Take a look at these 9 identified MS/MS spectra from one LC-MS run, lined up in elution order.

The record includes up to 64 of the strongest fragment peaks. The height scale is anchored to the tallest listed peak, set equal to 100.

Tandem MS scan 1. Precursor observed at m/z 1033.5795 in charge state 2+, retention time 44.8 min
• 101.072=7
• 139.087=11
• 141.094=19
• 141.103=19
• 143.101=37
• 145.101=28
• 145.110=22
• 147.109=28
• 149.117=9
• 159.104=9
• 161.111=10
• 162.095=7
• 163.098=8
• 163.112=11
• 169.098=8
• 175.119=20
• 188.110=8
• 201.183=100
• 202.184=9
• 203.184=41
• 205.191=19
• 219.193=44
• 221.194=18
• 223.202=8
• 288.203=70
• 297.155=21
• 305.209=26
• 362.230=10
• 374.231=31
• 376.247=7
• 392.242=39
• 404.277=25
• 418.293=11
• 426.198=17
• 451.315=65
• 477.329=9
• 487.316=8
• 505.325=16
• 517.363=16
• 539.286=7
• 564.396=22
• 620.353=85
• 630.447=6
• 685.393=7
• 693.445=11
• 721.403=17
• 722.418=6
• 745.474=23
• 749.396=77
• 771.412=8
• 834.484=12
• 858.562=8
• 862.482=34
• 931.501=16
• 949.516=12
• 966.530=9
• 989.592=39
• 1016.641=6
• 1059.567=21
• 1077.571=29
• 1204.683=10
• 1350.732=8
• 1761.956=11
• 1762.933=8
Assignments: 451.315 is y1 +K[+304.2054]; 564.396 is y2 +L; 693.445 is y3 +E; 989.592 is y6 +PAQ; 1204.683 is y8 +SQ; 392.242 is b1 +[+304.2054]-S; 505.325 is b2 +L; 620.353 is b3 +D; 749.396 is b4 +E; 862.482 is b5 +I; 949.516 is b6 +S; 1077.571 is b7 +Q; 487.316 is b2-18; 931.501 is b6-18; 1059.567 is b7-18; 477.329 is a2; 721.403 is a4; 834.484 is a5; 297.155 is QPA internal; 426.198 is PAQE internal; 101.072 is imm(Q)
Interpretation: [+304.2054]-SLDEISQPAQELK[+304.2054] [high]
Formula: C76[13C]14H152N22[15N]2O30
Protein: Collagen alpha-3(VI) chain (COL6A3, P12111)
Residues: 561-573
Observed mass: 2065.144 Da

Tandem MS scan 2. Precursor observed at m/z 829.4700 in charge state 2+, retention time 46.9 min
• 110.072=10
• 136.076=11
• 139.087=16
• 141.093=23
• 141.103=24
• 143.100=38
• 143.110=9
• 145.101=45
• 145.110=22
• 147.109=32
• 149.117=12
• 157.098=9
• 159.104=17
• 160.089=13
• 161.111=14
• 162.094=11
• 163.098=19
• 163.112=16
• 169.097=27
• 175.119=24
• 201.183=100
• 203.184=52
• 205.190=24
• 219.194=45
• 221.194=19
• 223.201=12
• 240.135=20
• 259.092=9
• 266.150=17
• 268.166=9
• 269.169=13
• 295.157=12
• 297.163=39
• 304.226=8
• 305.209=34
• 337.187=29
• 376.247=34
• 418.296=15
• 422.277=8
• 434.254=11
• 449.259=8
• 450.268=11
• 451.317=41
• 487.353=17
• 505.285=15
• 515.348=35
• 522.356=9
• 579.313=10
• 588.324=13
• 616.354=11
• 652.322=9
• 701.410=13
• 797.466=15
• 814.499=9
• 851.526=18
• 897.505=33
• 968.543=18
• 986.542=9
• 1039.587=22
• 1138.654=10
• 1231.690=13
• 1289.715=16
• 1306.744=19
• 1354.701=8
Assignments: 451.317 is y1 +K[+304.2054]; 522.356 is y2 +A; 376.247 is b1 +[+304.2054]-A; 505.285 is b2 +E; 652.322 is b3 +M[+15.9949]; 588.324 is b3-64; 701.410 is b4-64; 797.466 is precursor-64^2+; 305.209 is intact tag
Interpretation: [+304.2054]-AEM[+15.9949]LLEEAK[+304.2054] [fairly high]
Formula: C58[13C]14H124N16[15N]2O23S
Protein: Laminin subunit beta-1 (LAMB1, P07942)
Residues: 1571-1579
Observed mass: 1656.925 Da

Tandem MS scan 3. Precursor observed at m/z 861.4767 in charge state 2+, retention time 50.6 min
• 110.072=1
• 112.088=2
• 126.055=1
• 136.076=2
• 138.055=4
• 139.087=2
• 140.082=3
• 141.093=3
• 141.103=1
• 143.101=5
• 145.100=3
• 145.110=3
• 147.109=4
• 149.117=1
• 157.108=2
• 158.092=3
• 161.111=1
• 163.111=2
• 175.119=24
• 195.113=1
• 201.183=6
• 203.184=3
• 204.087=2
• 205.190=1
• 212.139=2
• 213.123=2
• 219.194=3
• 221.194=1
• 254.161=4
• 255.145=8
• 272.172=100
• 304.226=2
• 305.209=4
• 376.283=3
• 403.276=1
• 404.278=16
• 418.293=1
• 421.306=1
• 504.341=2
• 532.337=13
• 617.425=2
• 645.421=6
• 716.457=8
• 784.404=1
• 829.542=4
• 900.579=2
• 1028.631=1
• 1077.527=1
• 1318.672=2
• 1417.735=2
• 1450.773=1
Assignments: 175.119 is y1 +R; 272.172 is y2 +P; 1077.527 is y10; 1318.672 is y12 +QI; 404.278 is b1 +[+304.2054]-V; 532.337 is b2 +Q; 645.421 is b3 +I; 716.457 is b4 +A; 829.542 is b5 +L; 900.579 is b6 +A; 1028.631 is b7 +Q; 1450.773 is b11; 157.108 is y1-18; 158.092 is y1-17; 254.161 is y2-18; 255.145 is y2-17; 376.283 is a1; 504.341 is a2; 617.425 is a3; 112.088 is imm(R-17); 136.076 is imm(Y); 305.209 is intact tag
Interpretation: [+304.2054]-VQIALAQYSGDPR [high]
Formula: C69[13C]7H124N21[15N]O23
Protein: Collagen alpha-1(XII) chain (COL12A1, Q99715)
Residues: 1236-1248
Observed mass: 1720.939 Da

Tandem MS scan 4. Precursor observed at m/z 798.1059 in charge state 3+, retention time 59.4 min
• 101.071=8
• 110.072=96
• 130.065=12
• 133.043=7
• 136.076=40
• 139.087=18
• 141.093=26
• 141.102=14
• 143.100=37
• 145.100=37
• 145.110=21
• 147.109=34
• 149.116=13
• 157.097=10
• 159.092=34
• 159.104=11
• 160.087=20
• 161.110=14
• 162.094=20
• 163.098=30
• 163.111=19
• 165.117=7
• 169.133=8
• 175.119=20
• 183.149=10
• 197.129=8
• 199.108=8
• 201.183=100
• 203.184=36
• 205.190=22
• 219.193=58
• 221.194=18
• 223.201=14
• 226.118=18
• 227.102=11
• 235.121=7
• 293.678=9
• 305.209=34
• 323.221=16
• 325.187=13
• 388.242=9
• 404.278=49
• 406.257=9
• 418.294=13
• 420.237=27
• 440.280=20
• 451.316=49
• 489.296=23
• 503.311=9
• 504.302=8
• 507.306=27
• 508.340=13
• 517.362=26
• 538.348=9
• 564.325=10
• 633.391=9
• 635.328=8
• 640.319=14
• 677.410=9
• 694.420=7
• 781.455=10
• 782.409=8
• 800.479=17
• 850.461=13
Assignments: 451.316 is y1 +K[+304.2054]; 508.340 is y2 +G; 694.420 is y3 +W; 781.455 is y4 +S; 404.278 is b1 +[+304.2054]-V; 517.362 is b2 +L; 489.296 is y6-18^2+; 110.072 is imm(H); 159.092 is imm(W)
Interpretation: [+304.2054]-VLPEFDTPGHTLSWGK[+304.2054] [fairly high]
Formula: C97[13C]14H170N26[15N]2O30
Protein: Beta-hexosaminidase subunit beta (HEXB, P07686)
Residues: 285-300
Observed mass: 2391.296 Da

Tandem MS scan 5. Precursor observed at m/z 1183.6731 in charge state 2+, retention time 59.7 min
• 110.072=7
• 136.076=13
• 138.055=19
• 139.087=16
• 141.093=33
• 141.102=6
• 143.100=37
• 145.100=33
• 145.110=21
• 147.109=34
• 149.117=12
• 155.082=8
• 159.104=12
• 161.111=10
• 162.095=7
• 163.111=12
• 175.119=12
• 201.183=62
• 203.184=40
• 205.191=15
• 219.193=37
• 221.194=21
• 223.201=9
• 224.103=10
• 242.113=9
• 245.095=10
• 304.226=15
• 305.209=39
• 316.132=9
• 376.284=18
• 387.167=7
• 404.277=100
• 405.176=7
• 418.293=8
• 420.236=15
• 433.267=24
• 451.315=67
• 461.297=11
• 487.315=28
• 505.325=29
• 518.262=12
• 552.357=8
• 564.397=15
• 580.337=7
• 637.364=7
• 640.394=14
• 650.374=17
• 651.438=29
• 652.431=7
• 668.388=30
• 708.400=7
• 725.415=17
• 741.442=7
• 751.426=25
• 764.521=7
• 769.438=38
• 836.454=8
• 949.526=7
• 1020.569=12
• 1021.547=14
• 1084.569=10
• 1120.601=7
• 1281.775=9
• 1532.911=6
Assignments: 451.315 is y1 +K[+304.2054]; 552.357 is y2 +T; 433.267 is b1 +[+304.2054]-Q; 580.337 is b2 +F; 637.364 is b3 +G; 708.400 is b4 +A; 836.454 is b5 +Q; 1021.547 is b7 +AN; 1120.601 is b8 +V
Interpretation: [+304.2054]-QFGAQANVIGPWIQTK[+304.2054] [fairly high] / [+304.2054]-VTYTPM[+15.9949]APGSYLISIK[+304.2054] picked at isotope +1 [very low]
Formula: C95[13C]14H172N28[15N]2O28
Protein: Alpha-actinin-1 (ACTN1, P12814)
Residues: 634-649
Observed mass: 2365.332 Da

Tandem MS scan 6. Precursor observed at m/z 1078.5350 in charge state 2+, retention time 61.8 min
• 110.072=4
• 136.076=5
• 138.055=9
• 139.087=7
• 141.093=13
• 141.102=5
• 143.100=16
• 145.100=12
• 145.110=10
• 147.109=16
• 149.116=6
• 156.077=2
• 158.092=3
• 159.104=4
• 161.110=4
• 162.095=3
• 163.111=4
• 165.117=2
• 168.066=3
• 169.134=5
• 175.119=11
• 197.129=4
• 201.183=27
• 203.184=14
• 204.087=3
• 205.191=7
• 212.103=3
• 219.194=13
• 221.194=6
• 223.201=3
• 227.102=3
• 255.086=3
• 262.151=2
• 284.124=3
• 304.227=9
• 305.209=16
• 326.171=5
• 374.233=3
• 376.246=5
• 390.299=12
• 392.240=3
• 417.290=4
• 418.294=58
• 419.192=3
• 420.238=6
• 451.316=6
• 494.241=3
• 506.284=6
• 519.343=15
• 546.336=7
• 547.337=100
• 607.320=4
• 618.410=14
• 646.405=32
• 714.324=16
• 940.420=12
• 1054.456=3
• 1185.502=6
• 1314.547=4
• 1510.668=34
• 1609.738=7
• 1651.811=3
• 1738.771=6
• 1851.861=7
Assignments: 175.119 is y1 +R; 262.151 is y2 +S; 494.241 is y4 +MT; 714.324 is y6 +GY; 940.420 is y8 +PE; 1054.456 is y9 +N; 1185.502 is y10 +M; 1314.547 is y11 +E; 1510.668 is y13 +PV; 1609.738 is y14 +V; 1738.771 is y15 +E; 418.294 is b1 +[+304.2054]-L; 547.337 is b2 +E; 646.405 is b3 +V; 158.092 is y1-17; 390.299 is a1; 519.343 is a2; 618.410 is a3; 169.134 is VP-28 internal; 197.129 is VP internal; 212.103 is NP internal; 227.102 is PE internal; 284.124 is PEG internal; 326.171 is EVP internal; 136.076 is imm(Y)
Interpretation: [+304.2054]-LEVPVEMNPEGYMTSR [high]
Formula: C86[13C]7H150N23[15N]O30S2
Protein: Basal cell adhesion molecule (BCAM, P50895)
Residues: 192-207
Observed mass: 2155.055 Da

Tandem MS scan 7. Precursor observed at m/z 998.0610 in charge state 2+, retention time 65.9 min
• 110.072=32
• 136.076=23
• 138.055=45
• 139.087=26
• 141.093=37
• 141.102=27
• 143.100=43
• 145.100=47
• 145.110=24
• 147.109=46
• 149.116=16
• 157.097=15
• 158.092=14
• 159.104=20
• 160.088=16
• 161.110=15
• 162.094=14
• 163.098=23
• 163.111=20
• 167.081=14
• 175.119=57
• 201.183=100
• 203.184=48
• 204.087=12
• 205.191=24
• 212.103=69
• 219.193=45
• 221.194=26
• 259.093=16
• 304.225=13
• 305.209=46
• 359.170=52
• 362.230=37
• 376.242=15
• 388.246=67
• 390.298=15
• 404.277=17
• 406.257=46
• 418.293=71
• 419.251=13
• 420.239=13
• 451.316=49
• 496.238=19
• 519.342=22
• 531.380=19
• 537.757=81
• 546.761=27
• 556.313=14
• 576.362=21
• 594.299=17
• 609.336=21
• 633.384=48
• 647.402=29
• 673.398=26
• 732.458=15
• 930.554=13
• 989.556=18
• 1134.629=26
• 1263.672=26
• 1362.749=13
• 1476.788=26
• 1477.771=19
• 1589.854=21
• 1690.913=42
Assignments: 175.119 is y1 +R; 673.398 is y7; 1134.629 is y11; 1263.672 is y12 +E; 1362.749 is y13 +V; 1476.788 is y14 +N; 1589.854 is y15 +L; 406.257 is b1 +[+304.2054]-T; 519.342 is b2 +L; 633.384 is b3 +N; 732.458 is b4 +V; 158.092 is y1-17; 1690.913 is b14-17; 989.556 is precursor-17^2+
Interpretation: [+304.2054]-TLNVESNFISGAGILR [fairly high]
Formula: C81[13C]7H147N24[15N]O27
Protein: Tropomodulin-1 (TMOD1, P28289)
Residues: 256-271
Observed mass: 1994.107 Da

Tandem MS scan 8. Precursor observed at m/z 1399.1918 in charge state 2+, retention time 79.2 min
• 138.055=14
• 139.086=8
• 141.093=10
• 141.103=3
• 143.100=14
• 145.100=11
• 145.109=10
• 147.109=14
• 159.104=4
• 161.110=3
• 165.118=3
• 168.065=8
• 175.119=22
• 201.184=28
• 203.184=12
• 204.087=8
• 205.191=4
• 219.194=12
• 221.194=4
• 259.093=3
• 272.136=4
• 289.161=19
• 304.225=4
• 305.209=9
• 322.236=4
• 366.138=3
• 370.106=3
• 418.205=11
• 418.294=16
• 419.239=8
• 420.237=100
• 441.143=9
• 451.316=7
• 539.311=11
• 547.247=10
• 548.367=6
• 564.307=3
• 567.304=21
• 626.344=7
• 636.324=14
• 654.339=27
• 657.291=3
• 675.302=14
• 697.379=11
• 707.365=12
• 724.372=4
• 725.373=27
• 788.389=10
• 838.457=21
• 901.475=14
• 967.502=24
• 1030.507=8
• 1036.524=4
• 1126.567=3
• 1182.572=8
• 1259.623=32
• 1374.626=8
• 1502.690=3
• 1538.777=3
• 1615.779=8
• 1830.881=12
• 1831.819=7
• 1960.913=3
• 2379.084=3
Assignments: 175.119 is y1 +R; 289.161 is y2 +N; 418.205 is y3 +E; 547.247 is y4 +E; 675.302 is y5 +Q; 788.389 is y6 +L; 901.475 is y7 +L; 1030.507 is y8 +E; 1259.623 is y10 +TQ; 1374.626 is y11 +D; 1502.690 is y12 +Q; 1615.779 is y13 +L; 1830.881 is y15 +SQ; 420.237 is b1 +[+304.2054]-D; 567.304 is b2 +F; 654.339 is b3 +S; 725.373 is b4 +A; 838.457 is b5 +L; 967.502 is b6 +E; 1182.572 is b8 +SQ; 1538.777 is b11 +LQD; 272.136 is y2-17; 657.291 is y5-18; 636.324 is b3-18; 707.365 is b4-18; 1036.524 is b7-18; 539.311 is a2; 626.344 is a3; 697.379 is a4; 259.093 is EE internal; 305.209 is intact tag
Interpretation: [+304.2054]-DFSALESQLQDTQELLQEENR [high]
Formula: C111[13C]7H189N32[15N]O45
Protein: Myosin-9 (MYH9, P35579)
Residues: 1302-1322
Observed mass: 2796.369 Da

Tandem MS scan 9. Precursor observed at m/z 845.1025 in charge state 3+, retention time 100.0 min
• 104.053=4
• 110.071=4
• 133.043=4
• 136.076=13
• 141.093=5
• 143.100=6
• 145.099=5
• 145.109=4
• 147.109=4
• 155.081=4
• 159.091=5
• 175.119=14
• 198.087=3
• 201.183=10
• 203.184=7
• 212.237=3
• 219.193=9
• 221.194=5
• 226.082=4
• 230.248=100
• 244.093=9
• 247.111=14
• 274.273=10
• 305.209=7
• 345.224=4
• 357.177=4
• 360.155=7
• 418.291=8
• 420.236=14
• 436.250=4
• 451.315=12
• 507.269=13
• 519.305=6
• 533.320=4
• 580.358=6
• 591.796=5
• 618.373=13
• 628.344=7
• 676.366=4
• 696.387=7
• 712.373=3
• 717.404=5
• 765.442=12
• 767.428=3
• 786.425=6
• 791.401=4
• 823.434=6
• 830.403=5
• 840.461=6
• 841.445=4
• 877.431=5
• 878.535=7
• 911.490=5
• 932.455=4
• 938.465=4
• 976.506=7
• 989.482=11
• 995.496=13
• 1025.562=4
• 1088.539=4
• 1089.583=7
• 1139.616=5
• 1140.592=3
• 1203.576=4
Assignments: 175.119 is y1 +R; 345.224 is y3 +LG; 932.455 is y9; 989.482 is y10 +G; 1088.539 is y11 +V; 1203.576 is y12 +D; 507.269 is b2 +[+304.2054]-SD; 717.404 is b4 +PL; 877.431 is b5 +C[+57.0215]; 976.506 is b6 +V; 1089.583 is b7 +L; 133.043 is imm(C(cam)); 159.091 is imm(W)
Interpretation: [+304.2054]-SDPLC[+57.0215]VLLQDVGGGSWAELGR [high]
Formula: C103[13C]7H177N30[15N]O35S
Protein: Copine-1 (CPNE1, Q99829)
Residues: 26-46
Observed mass: 2532.286 Da

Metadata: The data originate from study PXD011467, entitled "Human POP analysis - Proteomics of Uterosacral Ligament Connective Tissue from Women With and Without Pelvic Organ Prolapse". Sample source (organism): Homo sapiens. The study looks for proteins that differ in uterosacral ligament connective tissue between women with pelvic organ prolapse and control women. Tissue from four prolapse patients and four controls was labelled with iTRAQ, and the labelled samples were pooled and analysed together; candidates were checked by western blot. Digestion was done with trypsin. Spectra were acquired on Q Exactive.